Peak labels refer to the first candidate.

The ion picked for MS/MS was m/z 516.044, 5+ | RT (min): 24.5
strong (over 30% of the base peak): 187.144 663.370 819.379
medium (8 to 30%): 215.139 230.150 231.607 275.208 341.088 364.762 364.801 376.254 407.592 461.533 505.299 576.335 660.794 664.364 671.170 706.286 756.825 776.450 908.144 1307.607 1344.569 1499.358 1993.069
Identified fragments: 275.208 y2 +KK, 376.254 y3 +T, 505.299 y4 +E, 576.335 y5 +A, 663.370 y6 +S, 776.450 y7 +L, 756.825 b13(2+)
Peptide call: SSQQEESKEHNDLC(+57.02)QLSAETKK - fairly high
Chemical formula: C103H170N32O43S
Calculated monoisotopic mass: 2575.1820 Da
Bond coverage: 7 of 21
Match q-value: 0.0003
Source protein: Coilin (COIL, Q8RWK8)
Position in protein: 234-255
Neutral mass: 2575.184 Da
Order not shown by the fragments: S1-L13, C14-Q15

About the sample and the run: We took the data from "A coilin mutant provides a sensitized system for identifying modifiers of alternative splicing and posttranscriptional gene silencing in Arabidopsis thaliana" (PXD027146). The analysed material came from Arabidopsis thaliana. Sample conditions: strain: Col-0; material: seedlings; time: 2 weeks old. Cleaved with trypsin. These are HCD spectra acquired on Q Exactive.